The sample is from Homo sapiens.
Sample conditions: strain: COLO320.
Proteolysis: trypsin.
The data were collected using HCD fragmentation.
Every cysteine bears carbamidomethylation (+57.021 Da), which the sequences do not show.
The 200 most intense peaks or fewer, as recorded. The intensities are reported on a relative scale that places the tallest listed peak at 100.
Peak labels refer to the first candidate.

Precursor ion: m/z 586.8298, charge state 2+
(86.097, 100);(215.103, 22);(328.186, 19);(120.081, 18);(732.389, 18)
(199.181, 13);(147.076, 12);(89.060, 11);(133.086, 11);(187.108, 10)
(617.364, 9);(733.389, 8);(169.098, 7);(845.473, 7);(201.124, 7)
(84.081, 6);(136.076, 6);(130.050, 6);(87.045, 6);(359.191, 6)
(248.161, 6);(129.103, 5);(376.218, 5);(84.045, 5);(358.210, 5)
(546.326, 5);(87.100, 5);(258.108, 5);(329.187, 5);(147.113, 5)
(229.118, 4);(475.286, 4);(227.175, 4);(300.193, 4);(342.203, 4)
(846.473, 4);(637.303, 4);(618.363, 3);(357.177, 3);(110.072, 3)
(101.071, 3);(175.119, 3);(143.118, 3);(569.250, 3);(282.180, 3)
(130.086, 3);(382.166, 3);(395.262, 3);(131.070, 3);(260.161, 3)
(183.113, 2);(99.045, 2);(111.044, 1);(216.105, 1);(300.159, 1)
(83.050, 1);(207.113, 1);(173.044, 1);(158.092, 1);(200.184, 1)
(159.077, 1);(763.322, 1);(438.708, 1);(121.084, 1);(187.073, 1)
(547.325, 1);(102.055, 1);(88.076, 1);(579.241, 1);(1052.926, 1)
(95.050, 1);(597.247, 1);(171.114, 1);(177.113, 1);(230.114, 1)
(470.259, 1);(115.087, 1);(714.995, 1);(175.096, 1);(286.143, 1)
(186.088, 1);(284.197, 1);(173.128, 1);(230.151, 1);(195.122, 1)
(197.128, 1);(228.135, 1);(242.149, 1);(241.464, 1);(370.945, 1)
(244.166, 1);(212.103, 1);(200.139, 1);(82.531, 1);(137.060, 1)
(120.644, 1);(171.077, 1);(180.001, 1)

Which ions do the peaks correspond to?
84.05: immonium Q-NH3
84.08: immonium K-NH3
86.10: immonium L/I
87.10: immonium L/I 13C
101.07: immonium Q
129.10: y1-H2O
130.09: y1-NH3
143.12: AV-CO internal
147.11: y1
159.08: DA-CO internal
171.11: AV internal
187.07: DA internal
187.11: a2
199.18: IL-CO internal
200.14: VQ-CO internal
200.18: IL-CO internal 13C
201.12: DI-CO internal
212.10: QT-H2O internal
215.10: b2
216.11: b2 13C
227.18: IL internal
228.14: VQ internal
229.12: DI internal
230.11: QT internal
230.15: y2-H2O
242.15: AAV internal
248.16: y2
258.11: DAA internal
300.19: a3
328.19: b3
329.19: b3 13C
342.20: DIL internal
357.18: DAAV internal
358.21: y3-H2O
359.19: y3-NH3
376.22: y3
475.29: y4
546.33: y5
547.33: y5 13C
617.36: y6
618.36: y6 13C
732.39: y7
733.39: y7 13C
845.47: y8
846.47: y8 13C

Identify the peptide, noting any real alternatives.
  VDILDAAVQTK - 99%